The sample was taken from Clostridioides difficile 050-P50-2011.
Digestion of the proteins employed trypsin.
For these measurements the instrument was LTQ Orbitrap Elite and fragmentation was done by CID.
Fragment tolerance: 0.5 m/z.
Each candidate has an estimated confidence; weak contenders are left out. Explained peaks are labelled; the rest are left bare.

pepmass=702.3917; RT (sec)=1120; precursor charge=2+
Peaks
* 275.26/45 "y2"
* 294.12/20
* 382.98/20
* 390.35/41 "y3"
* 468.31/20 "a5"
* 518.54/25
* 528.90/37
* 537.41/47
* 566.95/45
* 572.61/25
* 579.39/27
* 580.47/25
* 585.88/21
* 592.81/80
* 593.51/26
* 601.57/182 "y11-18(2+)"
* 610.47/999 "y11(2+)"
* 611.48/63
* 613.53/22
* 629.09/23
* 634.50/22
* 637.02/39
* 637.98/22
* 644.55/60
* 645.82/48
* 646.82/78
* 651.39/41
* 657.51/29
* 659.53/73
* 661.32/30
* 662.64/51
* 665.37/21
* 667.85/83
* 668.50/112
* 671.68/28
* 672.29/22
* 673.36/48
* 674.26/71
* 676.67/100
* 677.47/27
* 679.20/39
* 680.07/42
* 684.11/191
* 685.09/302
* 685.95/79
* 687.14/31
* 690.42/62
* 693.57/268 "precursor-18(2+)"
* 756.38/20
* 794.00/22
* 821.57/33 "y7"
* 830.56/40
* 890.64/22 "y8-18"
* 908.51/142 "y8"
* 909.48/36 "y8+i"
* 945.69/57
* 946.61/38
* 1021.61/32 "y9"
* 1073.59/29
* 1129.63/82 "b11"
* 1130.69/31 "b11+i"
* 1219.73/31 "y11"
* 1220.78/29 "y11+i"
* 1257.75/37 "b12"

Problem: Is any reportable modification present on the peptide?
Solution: Modifications to report: none.

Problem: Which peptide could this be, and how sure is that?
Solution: IAPTISTSKDDKK, probability 99%